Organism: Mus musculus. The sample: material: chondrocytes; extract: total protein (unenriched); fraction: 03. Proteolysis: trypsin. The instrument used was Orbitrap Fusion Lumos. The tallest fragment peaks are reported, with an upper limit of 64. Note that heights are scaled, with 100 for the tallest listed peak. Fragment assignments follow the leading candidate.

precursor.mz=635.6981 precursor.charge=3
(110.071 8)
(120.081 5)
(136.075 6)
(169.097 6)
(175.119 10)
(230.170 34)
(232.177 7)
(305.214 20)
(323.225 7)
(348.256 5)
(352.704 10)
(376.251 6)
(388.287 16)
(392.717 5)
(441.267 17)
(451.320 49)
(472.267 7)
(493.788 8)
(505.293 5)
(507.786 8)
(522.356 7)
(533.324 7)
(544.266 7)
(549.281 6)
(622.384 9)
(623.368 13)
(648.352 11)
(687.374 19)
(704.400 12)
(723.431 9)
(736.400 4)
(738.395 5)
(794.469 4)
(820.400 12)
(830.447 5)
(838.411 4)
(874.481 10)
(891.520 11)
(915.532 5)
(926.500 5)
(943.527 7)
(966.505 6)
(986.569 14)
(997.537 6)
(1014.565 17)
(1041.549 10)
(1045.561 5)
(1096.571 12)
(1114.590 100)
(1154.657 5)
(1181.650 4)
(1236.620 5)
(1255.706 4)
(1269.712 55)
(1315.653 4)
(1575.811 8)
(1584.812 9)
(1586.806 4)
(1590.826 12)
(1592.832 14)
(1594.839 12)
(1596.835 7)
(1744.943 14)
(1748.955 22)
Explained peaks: 451.320 (y1+ +K[TMTpro]) | 622.384 (y3+ +GN) | 723.431 (y4+ +T) | 794.469 (y5+ +A) | 891.520 (y6+ +P) | 376.251 (b1+ +[TMTpro]-A) | 704.400 (b4+ +GRD) | 352.704 (b4++) | 943.527 (b7+ +PAA) | 472.267 (b7++) | 1014.565 (b8+ +A) | 507.786 (b8++) | 687.374 (b4-NH3+) | 392.717 (b5-NH3++) | 926.500 (b7-NH3+) | 997.537 (b8-NH3+) | 348.256 (a1+) | 915.532 (a7+) | 986.569 (a8+) | 305.214 (cleaved tag)
Peptide: [TMTpro]-AGRDPAAAPATGNK[TMTpro] (very strong)
Formula: C69[13C]14H139N21[15N]4O25
Calculated monoisotopic mass: 1904.0725 Da
Precursor mass error: -0.0 ppm
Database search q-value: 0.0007
From protein: 2-oxoglutarate dehydrogenase complex component E1 (Ogdh, Q60597)
Protein positions: 986-999
Species: Mus musculus